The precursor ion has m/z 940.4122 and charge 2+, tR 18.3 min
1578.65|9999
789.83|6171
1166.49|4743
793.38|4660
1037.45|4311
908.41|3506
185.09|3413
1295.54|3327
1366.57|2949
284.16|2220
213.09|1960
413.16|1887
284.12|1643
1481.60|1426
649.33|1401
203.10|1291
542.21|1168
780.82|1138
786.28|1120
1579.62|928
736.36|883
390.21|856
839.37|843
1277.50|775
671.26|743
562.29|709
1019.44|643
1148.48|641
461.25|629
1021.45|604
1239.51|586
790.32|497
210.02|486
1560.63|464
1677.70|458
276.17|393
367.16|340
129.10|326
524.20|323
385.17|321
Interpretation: TTVPDAEEEDGSSTANTR
Confidence: 99%
Competing matches: nothing close
Elemental formula: C73H118N22O36 | Bonds covered: 15 of 17 | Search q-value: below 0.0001 | Stretches of unproven order: T17-R18
Annotation:
| m/z | ion |
|---|---|
| 185.09 | b2-H2O+ |
| 203.10 | b2+ |
| 213.09 | int PD |
| 276.17 | y2+ |
| 284.12 | int PDA |
| 284.16 | b3-H2O+ |
| 390.21 | y3+ |
| 413.16 | int PDAE |
| 461.25 | y4+ |
| 542.21 | int PDAEE |
| 562.29 | y5+ |
| 649.33 | y6+ |
| 671.26 | int PDAEEE |
| 736.36 | y7+ |
| 780.82 | y15-H2O++ |
| 789.83 | y15++ |
| 793.38 | y8+ |
| 839.37 | y16++ |
| 908.41 | y9+ |
| 1019.44 | y10-H2O+ |
| 1037.45 | y10+ |
| 1148.48 | y11-H2O+ |
| 1166.49 | y11+ |
| 1295.54 | y12+ |
| 1366.57 | y13+ |
| 1481.60 | y14+ |
| 1560.63 | y15-H2O+ |
| 1578.65 | y15+ |

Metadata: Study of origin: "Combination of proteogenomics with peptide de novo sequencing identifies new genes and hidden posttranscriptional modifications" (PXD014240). This sample is of Sordaria macrospora origin. Recorded for this sample: strain: R19027 (wild type); genotype: wild type; genome: PRJNA391581; material: mycelium; time: 7 days; medium: BMM liquid medium; method: trypsin digestion, pH 8. Enzyme: trypsin.